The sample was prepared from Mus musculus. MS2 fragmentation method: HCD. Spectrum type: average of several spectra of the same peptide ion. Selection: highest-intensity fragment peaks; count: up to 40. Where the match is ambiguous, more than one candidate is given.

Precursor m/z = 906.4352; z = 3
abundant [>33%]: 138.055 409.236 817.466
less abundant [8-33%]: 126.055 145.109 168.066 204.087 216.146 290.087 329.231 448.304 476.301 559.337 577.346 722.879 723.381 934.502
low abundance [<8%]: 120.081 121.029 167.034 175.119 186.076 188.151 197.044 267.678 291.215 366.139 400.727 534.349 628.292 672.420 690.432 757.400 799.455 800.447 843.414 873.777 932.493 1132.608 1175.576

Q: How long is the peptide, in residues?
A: Length: 22 residues.

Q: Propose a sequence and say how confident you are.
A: [iTRAQ4plex]-ALFTLEDGDS[Phospho]PSQSLDPGESK[iTRAQ4plex]R [high]

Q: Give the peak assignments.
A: y6^2 (409.236), y6 (817.466), b4-H2O (559.337), b3 (476.301), b1 (216.146), b2 (329.231), b4 (577.346), cleaved tag (145.109), b7 (934.502), y12^2 isotope (723.381), y12^2 (722.879), a3 (448.304), y1 (175.119), a1 (188.151), y3 (534.349), y7 (932.493), y3^2 (267.678), Imm-F (120.081), internal-PSQSLD (628.292), precursor-H3PO4^3 (873.777), b5-H2O (672.420), b5 (690.432), b10-H3PO4 (1175.576), y9 (1132.608), y15-H3PO4^2 (843.414), y6-H2O (799.455), y6-NH3^2 (400.727)

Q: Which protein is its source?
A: Ribosomal protein S6 kinase delta-1 (Rps6kc1, Q8BLK9), residues 625 to 646.

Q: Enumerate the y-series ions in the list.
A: y1, y3, y6, y7, y9 and y12.

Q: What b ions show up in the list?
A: b1, b2, b3, b4, b5 and b7.

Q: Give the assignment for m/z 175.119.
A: Ion y1 is the peak at m/z 175.119: the last residue (R), charge 1+.